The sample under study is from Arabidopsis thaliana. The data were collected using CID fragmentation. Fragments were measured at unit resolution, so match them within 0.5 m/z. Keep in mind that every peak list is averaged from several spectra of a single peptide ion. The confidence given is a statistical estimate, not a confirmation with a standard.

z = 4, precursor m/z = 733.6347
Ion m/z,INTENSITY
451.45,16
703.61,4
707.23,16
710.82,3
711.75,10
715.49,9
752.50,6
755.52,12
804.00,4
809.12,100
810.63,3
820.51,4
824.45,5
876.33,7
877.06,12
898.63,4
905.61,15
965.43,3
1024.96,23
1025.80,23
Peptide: [+304.2054]-YEPTIGVEVHPLDFFTNC[+57.0215]GK[+304.2054] - 90%
Modifications: an iTRAQ 8-plex tag on the N-terminus, carbamidomethylation on C18 and an iTRAQ 8-plex tag on K20; Chemical formula: C120[13C]14H203N31[15N]2O38S; Bonds covered: 5 of 19; Order not fixed by the main ion series: Y1-G6, V7-H10, L12-F15, T16-G19
Peaks accounted for:
* 1024.96 = b15++
* 451.45 = y1
* 707.23 = y16-H2O+++ or b10-NH3++
* 715.49 = b10++
* 703.61 = y9++
* 965.43 = b6